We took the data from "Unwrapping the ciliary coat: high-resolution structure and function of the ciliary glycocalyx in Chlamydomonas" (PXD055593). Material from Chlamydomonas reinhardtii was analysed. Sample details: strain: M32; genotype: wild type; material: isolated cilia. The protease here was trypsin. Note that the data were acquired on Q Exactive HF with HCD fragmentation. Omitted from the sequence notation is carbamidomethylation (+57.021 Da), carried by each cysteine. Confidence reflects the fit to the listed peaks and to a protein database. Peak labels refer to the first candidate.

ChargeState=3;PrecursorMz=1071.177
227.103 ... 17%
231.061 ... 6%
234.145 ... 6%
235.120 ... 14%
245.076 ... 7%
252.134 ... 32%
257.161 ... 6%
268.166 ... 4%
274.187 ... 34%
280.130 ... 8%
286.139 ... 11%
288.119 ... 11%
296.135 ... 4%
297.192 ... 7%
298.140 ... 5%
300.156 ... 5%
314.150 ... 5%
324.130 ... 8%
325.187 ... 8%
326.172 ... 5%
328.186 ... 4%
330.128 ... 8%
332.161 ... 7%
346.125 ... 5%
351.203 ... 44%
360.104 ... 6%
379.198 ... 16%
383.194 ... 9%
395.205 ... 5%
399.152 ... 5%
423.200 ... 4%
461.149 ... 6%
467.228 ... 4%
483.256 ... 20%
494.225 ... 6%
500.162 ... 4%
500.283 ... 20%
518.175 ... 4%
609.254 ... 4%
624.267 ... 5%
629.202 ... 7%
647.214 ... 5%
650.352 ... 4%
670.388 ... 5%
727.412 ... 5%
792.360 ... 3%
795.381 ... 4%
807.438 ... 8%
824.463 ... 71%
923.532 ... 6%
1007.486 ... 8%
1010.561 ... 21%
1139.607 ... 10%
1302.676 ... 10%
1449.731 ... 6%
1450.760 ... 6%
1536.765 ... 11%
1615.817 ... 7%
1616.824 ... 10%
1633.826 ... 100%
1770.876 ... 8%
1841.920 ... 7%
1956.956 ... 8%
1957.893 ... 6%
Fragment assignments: 274.187 [y2], 500.283 [y4], 670.388 [y6], 727.412 [y7], 824.463 [y8], 923.532 [y9], 1010.561 [y10], 1139.607 [y11], 1302.676 [y12], 1449.731 [y13], 1536.765 [y14], 1633.826 [y15], 1770.876 [y16], 1841.920 [y17], 1956.956 [y18], 227.103 [b2], 298.140 [b3], 257.161 [y2-NH3], 483.256 [y4-NH3], 807.438 [y8-NH3], 1615.817 [y15-H2O], 280.130 [b3-H2O], 379.198 [b4-H2O], 494.225 [b5-H2O], 609.254 [b6-H2O], 231.061 [DD internal], 235.120 [HP internal], 245.076 [DE internal], 268.166 [PAV internal], 286.139 [AVD internal], 288.119 [ETG internal], 300.156 [GEI internal], 314.150 [PSF-H2O internal], 324.130 [DAH internal], 325.187 [PGGL internal], 326.172 [PEV internal], 328.186 [IVD internal], 330.128 [VDD internal], 332.161 [PSF internal], 346.125 [DET internal], 360.104 [DDE internal], 383.194 [PAVD internal], 423.200 [VDAH internal], 461.149 [DDET internal], 624.267 [PSFYE internal], 1616.824 [y15-H2O isotope]
Top hit: EPAVDDETGEIVDAHPSFYESVPGGLPEVR
How sure: 0.99
Bond coverage: 17 of 29; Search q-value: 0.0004; Order not shown by the fragments: E1-P2, V4-V12, G25-L26, P27-E28, V29-R30